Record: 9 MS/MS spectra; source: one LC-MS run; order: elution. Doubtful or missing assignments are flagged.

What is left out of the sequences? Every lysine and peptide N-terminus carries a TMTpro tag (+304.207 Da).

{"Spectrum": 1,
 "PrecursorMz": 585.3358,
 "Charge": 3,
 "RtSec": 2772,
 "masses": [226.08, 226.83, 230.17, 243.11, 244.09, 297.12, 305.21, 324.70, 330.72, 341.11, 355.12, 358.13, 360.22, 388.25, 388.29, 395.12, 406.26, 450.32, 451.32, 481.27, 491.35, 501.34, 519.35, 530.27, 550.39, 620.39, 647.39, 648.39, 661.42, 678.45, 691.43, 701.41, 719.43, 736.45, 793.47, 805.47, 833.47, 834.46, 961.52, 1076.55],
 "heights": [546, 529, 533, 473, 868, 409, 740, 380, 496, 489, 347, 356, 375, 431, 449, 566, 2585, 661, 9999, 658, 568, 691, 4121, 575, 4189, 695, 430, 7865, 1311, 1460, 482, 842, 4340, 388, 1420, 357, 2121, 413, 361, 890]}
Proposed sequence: TIEANQDQVK
Confidence: 99%
Lower-ranked matches: n/a
Assignments: 451.32 = y1+ | 550.39 = y2+ | 678.45 = y3+ | 793.47 = y4+ | 406.26 = b1+ | 519.35 = b2+ | 648.39 = b3+ | 719.43 = b4+ | 833.47 = b5+ | 961.52 = b6+ | 1076.55 = b7+ | 661.42 = y3-NH3+ | 501.34 = b2-H2O+ | 701.41 = b4-H2O+ | 491.35 = a2+ | 620.39 = a3+ | 691.43 = a4+ | 805.47 = a5+ | 243.11 = internal NQ | 244.09 = internal QD | 358.13 = internal NQD | 305.21 = tag ion

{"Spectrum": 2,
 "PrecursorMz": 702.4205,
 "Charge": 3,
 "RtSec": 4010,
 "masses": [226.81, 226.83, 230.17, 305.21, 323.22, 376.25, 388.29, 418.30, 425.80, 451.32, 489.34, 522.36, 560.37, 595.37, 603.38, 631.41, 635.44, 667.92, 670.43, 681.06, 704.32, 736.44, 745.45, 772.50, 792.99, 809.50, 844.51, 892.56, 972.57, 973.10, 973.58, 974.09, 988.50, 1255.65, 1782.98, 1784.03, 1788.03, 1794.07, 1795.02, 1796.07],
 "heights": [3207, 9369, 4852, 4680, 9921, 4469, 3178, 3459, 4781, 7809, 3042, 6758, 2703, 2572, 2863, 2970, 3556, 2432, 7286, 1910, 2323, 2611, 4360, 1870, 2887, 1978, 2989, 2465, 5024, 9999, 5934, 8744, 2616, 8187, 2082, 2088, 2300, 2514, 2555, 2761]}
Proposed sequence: LKPGITGWAQVNGR
Confidence: 60%
Lower-ranked matches: another sequence or form (prob. 40%)
Assignments: 988.50 = y9+ | 1255.65 = y12+ | 418.30 = b1+ | 425.80 = b2++ | 305.21 = tag ion

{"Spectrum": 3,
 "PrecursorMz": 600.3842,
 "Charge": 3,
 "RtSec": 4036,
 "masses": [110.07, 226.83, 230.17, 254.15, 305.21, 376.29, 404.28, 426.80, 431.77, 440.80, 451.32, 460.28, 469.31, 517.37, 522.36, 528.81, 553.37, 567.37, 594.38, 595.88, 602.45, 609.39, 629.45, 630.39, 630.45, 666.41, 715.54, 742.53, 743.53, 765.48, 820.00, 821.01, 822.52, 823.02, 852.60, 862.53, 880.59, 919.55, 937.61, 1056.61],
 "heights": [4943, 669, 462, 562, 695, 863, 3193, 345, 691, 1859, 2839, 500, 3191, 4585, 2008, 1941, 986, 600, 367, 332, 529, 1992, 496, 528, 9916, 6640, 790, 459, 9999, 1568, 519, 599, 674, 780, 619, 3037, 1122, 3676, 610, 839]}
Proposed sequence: VILLHGPVGSAK
Confidence: 99%
Lower-ranked matches: n/a
Assignments: 451.32 = y1+ | 522.36 = y2+ | 609.39 = y3+ | 666.41 = y4+ | 765.48 = y5+ | 862.53 = y6+ | 431.77 = y6++ | 919.55 = y7+ | 460.28 = y7++ | 1056.61 = y8+ | 528.81 = y8++ | 404.28 = b1+ | 517.37 = b2+ | 630.45 = b3+ | 743.53 = b4+ | 880.59 = b5+ | 440.80 = b5++ | 937.61 = b6+ | 469.31 = b6++ | 567.37 = b8++ | 595.88 = b9++ | 630.39 = b10-H2O++ | 376.29 = a1+ | 602.45 = a3+ | 715.54 = a4+ | 852.60 = a5+ | 594.38 = precursor-H2O+++ | 254.15 = internal GPV | 110.07 = immonium H | 305.21 = tag ion

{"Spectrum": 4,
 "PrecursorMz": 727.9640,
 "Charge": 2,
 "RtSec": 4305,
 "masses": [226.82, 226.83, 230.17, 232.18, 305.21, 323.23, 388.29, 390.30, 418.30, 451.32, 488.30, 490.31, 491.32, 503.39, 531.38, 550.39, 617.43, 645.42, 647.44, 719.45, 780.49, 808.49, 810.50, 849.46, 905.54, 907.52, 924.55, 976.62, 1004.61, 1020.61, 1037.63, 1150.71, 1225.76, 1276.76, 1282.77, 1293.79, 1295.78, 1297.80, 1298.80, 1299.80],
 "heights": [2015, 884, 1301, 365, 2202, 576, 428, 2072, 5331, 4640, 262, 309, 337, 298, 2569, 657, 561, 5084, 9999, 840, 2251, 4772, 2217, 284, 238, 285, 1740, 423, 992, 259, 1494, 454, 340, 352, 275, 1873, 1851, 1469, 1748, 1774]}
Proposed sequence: LLNYPVK
Confidence: 99%
Lower-ranked matches: n/a
Assignments: 451.32 = y1+ | 550.39 = y2+ | 647.44 = y3+ | 810.50 = y4+ | 924.55 = y5+ | 1037.63 = y6+ | 418.30 = b1+ | 531.38 = b2+ | 645.42 = b3+ | 808.49 = b4+ | 905.54 = b5+ | 1004.61 = b6+ | 907.52 = y5-NH3+ | 1020.61 = y6-NH3+ | 390.30 = a1+ | 503.39 = a2+ | 617.43 = a3+ | 780.49 = a4+ | 976.62 = a6+ | 719.45 = precursor-NH3++ | 305.21 = tag ion

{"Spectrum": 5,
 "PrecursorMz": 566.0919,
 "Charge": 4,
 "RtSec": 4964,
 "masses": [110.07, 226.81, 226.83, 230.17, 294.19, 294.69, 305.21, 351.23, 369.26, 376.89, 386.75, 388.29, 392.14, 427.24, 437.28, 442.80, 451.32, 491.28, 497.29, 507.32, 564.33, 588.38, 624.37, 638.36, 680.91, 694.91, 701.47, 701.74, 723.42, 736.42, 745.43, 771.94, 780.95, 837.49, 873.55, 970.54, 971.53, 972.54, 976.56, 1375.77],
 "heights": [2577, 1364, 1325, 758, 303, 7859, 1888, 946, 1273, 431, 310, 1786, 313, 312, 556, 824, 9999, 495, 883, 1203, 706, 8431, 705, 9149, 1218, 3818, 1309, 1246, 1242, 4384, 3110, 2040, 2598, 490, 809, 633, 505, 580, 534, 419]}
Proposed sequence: KFEDFLTALHK
Confidence: 99%
Lower-ranked matches: n/a
Assignments: 451.32 = y1+ | 588.38 = y2+ | 294.69 = y2++ | 351.23 = y3++ | 386.75 = y4++ | 873.55 = y5+ | 437.28 = y5++ | 369.26 = b1++ | 442.80 = b2++ | 507.32 = b3++ | 638.36 = b5++ | 694.91 = b6++ | 745.43 = b7++ | 780.95 = b8++ | 837.49 = b9++ | 736.42 = b7-H2O++ | 771.94 = b8-H2O++ | 392.14 = internal FED | 110.07 = immonium H | 305.21 = tag ion

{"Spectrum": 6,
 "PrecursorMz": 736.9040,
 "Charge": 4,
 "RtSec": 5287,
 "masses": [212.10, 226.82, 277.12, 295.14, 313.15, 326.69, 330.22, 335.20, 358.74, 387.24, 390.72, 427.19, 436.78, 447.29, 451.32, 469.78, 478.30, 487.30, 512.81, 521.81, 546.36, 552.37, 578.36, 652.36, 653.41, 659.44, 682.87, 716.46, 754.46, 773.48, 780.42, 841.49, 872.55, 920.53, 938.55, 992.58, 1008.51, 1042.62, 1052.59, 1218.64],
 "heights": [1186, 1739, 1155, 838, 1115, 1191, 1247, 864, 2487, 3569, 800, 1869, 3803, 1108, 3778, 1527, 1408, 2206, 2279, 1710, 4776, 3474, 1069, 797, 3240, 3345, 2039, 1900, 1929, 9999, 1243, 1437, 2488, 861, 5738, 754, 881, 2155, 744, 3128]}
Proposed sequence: AAVLGGVTSIFEMPNTNPSTTTK
Confidence: 99%
Lower-ranked matches: n/a
Assignments: 451.32 = y1+ | 552.37 = y2+ | 653.41 = y3+ | 754.46 = y4+ | 841.49 = y5+ | 938.55 = y6+ | 469.78 = y6++ | 1052.59 = y7+ | 682.87 = y10++ | 447.29 = b2+ | 546.36 = b3+ | 659.44 = b4+ | 716.46 = b5+ | 773.48 = b6+ | 872.55 = b7+ | 920.53 = y6-H2O+ | 1042.62 = b9-H2O+ | 212.10 = internal PN | 277.12 = internal FE | 295.14 = internal PNT-H2O | 313.15 = internal PNT | 427.19 = internal PNTN
Another precursor seems to contribute: SLM[+15.9949]QLVPIYVLSANGER (3+, m/z 737.41): 652.36 = b3+ | 780.42 = b4+ | 992.58 = b6+ | 1008.51 = y9+ | 1218.64 = y11+

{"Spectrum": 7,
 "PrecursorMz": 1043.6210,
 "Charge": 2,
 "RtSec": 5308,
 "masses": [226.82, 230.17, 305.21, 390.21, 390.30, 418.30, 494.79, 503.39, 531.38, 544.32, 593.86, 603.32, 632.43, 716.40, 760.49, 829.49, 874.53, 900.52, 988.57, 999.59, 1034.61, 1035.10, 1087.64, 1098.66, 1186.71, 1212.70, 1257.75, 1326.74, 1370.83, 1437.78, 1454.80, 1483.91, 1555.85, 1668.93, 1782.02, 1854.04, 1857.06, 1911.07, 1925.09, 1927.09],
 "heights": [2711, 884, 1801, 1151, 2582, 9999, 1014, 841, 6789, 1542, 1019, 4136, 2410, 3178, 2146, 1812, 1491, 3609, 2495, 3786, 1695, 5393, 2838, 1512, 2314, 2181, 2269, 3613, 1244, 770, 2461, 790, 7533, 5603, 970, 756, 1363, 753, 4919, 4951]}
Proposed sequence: LITQNNVVAIIGGVASGR
Confidence: 99%
Lower-ranked matches: n/a
Assignments: 390.21 = y4+ | 603.32 = y7+ | 716.40 = y8+ | 829.49 = y9+ | 900.52 = y10+ | 999.59 = y11+ | 1098.66 = y12+ | 1212.70 = y13+ | 1326.74 = y14+ | 1454.80 = y15+ | 1555.85 = y16+ | 1668.93 = y17+ | 418.30 = b1+ | 531.38 = b2+ | 632.43 = b3+ | 760.49 = b4+ | 874.53 = b5+ | 988.57 = b6+ | 1087.64 = b7+ | 1186.71 = b8+ | 1257.75 = b9+ | 1370.83 = b10+ | 1483.91 = b11+ | 1437.78 = y15-NH3+ | 390.30 = a1+ | 503.39 = a2+ | 1034.61 = precursor-H2O++ | 1035.10 = precursor-NH3++ | 305.21 = tag ion

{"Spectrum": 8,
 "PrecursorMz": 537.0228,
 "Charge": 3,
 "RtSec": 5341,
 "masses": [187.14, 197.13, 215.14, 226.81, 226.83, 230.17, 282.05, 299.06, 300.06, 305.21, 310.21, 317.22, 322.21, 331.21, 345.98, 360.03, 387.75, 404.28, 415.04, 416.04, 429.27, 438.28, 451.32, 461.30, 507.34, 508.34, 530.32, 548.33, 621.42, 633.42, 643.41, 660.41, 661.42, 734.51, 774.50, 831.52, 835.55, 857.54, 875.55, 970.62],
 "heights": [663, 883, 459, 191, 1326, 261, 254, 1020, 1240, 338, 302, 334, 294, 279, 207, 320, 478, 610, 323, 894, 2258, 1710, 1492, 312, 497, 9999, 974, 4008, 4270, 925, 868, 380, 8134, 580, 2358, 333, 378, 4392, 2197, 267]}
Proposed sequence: VGSIITILGK
Confidence: 99%
Lower-ranked matches: n/a
Assignments: 451.32 = y1+ | 508.34 = y2+ | 621.42 = y3+ | 734.51 = y4+ | 835.55 = y5+ | 404.28 = b1+ | 461.30 = b2+ | 548.33 = b3+ | 661.42 = b4+ | 774.50 = b5+ | 875.55 = b6+ | 530.32 = b3-H2O+ | 643.41 = b4-H2O+ | 857.54 = b6-H2O+ | 970.62 = b7-H2O+ | 633.42 = a4+ | 187.14 = internal IT-CO | 197.13 = internal IT-H2O | 215.14 = internal IT | 305.21 = tag ion

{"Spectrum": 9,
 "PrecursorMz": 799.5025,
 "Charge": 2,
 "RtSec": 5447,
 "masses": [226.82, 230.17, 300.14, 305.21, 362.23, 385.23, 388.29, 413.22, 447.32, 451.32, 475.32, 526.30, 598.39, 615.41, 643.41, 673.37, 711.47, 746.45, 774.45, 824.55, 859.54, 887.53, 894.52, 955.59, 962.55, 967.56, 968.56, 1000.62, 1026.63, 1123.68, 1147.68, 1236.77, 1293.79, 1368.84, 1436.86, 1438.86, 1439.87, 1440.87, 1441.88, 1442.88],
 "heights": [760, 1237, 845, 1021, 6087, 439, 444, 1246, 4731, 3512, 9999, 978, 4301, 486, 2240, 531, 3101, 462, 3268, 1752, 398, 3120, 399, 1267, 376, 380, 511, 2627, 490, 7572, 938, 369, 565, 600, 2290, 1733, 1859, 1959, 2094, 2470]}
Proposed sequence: GIPAMLLFK
Confidence: 99%
Lower-ranked matches: n/a
Assignments: 451.32 = y1+ | 598.39 = y2+ | 711.47 = y3+ | 824.55 = y4+ | 955.59 = y5+ | 1026.63 = y6+ | 1123.68 = y7+ | 1236.77 = y8+ | 362.23 = b1+ | 475.32 = b2+ | 643.41 = b4+ | 774.45 = b5+ | 887.53 = b6+ | 1000.62 = b7+ | 1147.68 = b8+ | 447.32 = a2+ | 615.41 = a4+ | 746.45 = a5+ | 859.54 = a6+ | 300.14 = internal PAM | 413.22 = internal IPAM | 526.30 = internal PAMLL | 673.37 = internal PAMLLF | 305.21 = tag ion

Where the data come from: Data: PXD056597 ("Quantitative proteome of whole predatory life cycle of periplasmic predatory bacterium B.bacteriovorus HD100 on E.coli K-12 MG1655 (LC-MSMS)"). Source species: Bdellovibrio bacteriovorus HD100. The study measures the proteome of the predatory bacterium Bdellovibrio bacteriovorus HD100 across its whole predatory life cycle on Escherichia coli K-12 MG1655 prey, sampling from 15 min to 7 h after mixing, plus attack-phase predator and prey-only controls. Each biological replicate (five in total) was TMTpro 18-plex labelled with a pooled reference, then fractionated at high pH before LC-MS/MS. Recorded for this sample: strain: HD100 and K-12 MG1655; material: cell pellet; genotype: wild type; medium: Ca/HEPES buffer. The peptides result from digestion with trypsin. Analysis was carried out on Orbitrap Fusion Lumos.